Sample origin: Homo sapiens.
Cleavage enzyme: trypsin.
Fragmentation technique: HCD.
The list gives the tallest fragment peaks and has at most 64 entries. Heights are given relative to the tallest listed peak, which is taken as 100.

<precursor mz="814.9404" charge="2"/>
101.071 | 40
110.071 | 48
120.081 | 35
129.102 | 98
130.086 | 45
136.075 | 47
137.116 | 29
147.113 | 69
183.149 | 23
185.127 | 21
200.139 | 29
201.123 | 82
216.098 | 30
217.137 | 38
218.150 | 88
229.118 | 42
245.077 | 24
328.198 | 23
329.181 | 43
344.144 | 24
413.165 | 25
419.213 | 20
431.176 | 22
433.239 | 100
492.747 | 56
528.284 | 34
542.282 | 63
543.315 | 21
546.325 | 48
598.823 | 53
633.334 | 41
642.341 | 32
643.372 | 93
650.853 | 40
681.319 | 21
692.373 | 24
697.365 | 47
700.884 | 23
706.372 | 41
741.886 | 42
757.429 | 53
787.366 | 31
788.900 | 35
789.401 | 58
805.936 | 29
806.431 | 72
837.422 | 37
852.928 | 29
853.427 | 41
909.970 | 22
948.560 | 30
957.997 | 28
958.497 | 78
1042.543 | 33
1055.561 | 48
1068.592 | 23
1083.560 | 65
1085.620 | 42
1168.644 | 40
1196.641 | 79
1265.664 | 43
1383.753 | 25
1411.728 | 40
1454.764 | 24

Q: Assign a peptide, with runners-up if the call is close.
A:
- DLDSLHRFVLSQAK [0.99]

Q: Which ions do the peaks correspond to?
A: 101.071 is Imm-Q | 110.071 is Imm-H | 120.081 is Imm-F | 129.102 is y1-H2O | 130.086 is y1-NH3 | 147.113 is y1 | 200.139 is y2-H2O | 201.123 is a2 | 216.098 is internal SQ | 218.150 is y2 | 229.118 is b2 | 328.198 is y3-H2O | 329.181 is y3-NH3 | 344.144 is b3 | 413.165 is b4-H2O | 419.213 is b7(2+) | 431.176 is b4 | 433.239 is y4 | 492.747 is b8(2+) | 542.282 is b9(2+) | 543.315 is y9(2+) | 546.325 is y5 | 598.823 is b10(2+) | 633.334 is b11-H2O(2+) | 642.341 is b11(2+) | 643.372 is y11(2+) | 681.319 is b6 | 692.373 is y12-NH3(2+) | 697.365 is b12-H2O(2+) | 700.884 is y12(2+) | 706.372 is b12(2+) | 741.886 is b13(2+) | 757.429 is y13(2+) | 805.936 is parent-H2O(2+) | 806.431 is parent-NH3(2+) | 837.422 is b7 | 948.560 is y8 | 1055.561 is a9 | 1068.592 is y9-NH3 | 1083.560 is b9 | 1085.620 is y9 | 1168.644 is a10 | 1196.641 is b10 | 1265.664 is b11-H2O | 1411.728 is b12